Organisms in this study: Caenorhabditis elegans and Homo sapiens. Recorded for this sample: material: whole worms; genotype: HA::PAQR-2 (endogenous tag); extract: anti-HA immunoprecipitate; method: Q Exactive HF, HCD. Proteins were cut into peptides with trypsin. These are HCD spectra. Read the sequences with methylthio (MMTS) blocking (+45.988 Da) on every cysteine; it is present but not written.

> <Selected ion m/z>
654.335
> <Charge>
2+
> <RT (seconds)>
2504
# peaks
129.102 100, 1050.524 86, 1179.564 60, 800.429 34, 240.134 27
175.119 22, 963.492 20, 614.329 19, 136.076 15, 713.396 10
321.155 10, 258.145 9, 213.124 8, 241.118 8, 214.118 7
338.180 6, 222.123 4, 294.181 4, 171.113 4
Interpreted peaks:
  175.119 y1 +R
  338.180 y2 +Y
  614.329 y4 +YI
  713.396 y5 +V
  800.429 y6 +S
  963.492 y7 +Y
  1050.524 y8 +S
  1179.564 y9 +E
  258.145 b2 +KE
  321.155 y2-NH3
  240.134 b2-H2O
  241.118 b2-NH3
  136.076 imm. Y
Likeliest peptide: KESYSVYIYR [0.99]
Mods: none
Monoisotopic mass: 1306.6558 Da
Share of listed intensity explained: 72%
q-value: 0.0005
Measured neutral mass: 1306.655 Da